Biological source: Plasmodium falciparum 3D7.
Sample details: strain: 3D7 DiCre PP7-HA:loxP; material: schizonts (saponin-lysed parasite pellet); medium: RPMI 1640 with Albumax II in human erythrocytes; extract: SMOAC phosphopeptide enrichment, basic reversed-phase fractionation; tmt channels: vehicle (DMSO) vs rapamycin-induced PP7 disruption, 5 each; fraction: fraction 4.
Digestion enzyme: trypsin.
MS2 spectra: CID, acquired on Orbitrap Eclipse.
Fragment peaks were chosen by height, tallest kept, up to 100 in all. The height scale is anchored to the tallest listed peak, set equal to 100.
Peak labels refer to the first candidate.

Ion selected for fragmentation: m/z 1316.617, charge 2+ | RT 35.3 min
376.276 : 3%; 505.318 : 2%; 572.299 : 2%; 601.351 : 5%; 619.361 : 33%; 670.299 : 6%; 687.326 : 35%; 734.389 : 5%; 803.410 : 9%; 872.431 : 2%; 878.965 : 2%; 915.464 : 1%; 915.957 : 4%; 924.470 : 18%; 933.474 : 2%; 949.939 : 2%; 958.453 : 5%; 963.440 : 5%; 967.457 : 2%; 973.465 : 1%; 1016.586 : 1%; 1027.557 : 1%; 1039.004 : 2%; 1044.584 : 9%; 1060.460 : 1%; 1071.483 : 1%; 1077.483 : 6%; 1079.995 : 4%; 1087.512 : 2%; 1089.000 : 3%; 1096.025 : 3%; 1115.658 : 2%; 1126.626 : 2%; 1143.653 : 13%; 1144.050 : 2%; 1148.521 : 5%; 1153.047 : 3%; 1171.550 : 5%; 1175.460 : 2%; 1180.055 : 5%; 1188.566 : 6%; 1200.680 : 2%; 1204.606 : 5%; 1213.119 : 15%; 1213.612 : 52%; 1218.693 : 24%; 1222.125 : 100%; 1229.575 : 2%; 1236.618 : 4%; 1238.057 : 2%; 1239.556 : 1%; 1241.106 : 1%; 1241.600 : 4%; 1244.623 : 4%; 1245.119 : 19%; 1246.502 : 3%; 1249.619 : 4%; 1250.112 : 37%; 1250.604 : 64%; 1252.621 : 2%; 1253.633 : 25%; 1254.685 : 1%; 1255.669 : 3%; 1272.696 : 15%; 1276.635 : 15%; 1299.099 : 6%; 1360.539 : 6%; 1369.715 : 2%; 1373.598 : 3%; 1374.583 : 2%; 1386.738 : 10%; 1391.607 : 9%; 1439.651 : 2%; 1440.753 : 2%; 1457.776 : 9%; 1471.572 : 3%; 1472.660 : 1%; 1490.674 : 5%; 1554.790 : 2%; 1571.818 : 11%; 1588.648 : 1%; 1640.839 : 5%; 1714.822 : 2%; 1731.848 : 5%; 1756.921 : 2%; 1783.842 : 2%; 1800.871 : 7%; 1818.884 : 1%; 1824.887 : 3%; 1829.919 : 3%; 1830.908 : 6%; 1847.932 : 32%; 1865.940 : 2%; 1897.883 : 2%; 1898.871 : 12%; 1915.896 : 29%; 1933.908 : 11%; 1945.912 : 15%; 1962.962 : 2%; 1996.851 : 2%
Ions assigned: y1 at 376.276, y2 at 505.318, y3 at 619.361, y4 at 734.389, y7 at 1175.460, y8 at 1246.502, y9 at 1360.539, y11 at 1588.648, y12 at 1945.912, y12(2+) at 973.465, b3 at 572.299, b4 at 687.326, b5 at 1044.584, b6 at 1143.653, b7 at 1272.696, b8 at 1386.738, b9 at 1457.776, b10 at 1571.818, b11 at 1731.848, y3-H2O at 601.351, y5-H3PO4 at 803.410, y6-H3PO4 at 963.440, y7-H3PO4 at 1077.483, y8-H3PO4 at 1148.521, y10-H3PO4 at 1391.607, y10-H2O at 1471.572, y11-H3PO4 at 1490.674, y12-H3PO4 at 1847.932, y12-H3PO4(2+) at 924.470, y13-H3PO4 at 1962.962, y14-H3PO4(2+) at 1039.004, y15-H3PO4(2+) at 1096.025, b4-NH3 at 670.299, b5-NH3 at 1027.557, b6-NH3 at 1126.626, b7-H2O at 1254.685, b7-NH3 at 1255.669, b8-NH3 at 1369.715, b9-NH3 at 1440.753, b10-NH3 at 1554.790, b11-NH3 at 1714.822, b12-H3PO4 at 1800.871, b13-H3PO4 at 1915.896, b13-NH3 at 1996.851, b13-H3PO4(2+) at 958.453, b15-H3PO4(2+) at 1079.995, a5 at 1016.586, a6 at 1115.658
Potential peptides:
1. [TMT6plex]-NNNDK[TMT6plex]VENANC[Carbamidomethyl]S[Phospho]DNEK[TMT6plex] [99%]
Modifications: a TMT 6/10/11-plex tag on the N-terminus, a TMT 6/10/11-plex tag on K5, carbamidomethylation on C11, phosphorylation on S12 and a TMT 6/10/11-plex tag on K16
Explained intensity: 42%
Backbone bonds with an ion: 13 of 15
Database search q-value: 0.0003
Source protein: Ribosome quality control complex subunit 2 (PF3D7_1202600, A0A144A0J9)
Protein positions: 304-319
Species: Plasmodium falciparum
Observed mass: 2631.219 Da
Residues whose order the peaks leave open: N1-N3